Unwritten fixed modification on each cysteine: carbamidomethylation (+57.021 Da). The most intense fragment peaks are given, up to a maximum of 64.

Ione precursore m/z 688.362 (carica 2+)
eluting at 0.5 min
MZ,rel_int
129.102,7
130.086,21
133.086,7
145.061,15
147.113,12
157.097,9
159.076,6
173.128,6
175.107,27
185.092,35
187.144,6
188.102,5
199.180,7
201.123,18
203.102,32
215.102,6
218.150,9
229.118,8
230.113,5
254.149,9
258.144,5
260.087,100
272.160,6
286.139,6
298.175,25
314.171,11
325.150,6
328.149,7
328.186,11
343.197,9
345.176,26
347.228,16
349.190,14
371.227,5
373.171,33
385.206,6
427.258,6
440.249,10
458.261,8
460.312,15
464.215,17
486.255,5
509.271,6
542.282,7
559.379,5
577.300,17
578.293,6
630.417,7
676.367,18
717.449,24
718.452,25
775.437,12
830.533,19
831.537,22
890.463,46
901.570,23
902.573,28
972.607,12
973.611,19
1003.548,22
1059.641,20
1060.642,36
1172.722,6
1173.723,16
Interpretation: SGDLIDVVLDMAK (prob. 99%)
PTMs: none
Monoisotopic mass: 1374.7065 Da
Intensity explained: 44%
Bonds covered: 11 of 12
Neutral mass: 1374.709 Da
Order taken from the database: S1-G2
Peaks accounted for: y1-H2O = 129.102, y1-NH3 = 130.086, b2 = 145.061, y1 = 147.113, y2-NH3 = 201.123, y2 = 218.150, b3 = 260.087, internal GDL = 286.139, internal DVV = 314.171, internal IDV = 328.186, a4 = 345.176, y3 = 349.190, b4 = 373.171, internal IDVV = 427.258, a5 = 458.261, y4 = 464.215, b5 = 486.255, y5 = 577.300, y6 = 676.367, y7 = 775.437, y8 = 890.463, y9 = 1003.548
Another precursor seems to contribute: TTLSAAISAVLSLK, 2+, precursor 687.91. Ions: b2 = 203.102, y3 = 347.228, y4 = 460.312, y5 = 559.379, y6 = 630.417, y7 = 717.449, y8 = 830.533, y9 = 901.570, y10 = 972.607, y11 = 1059.641, y12 = 1172.722

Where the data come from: Digestion was done with trypsin.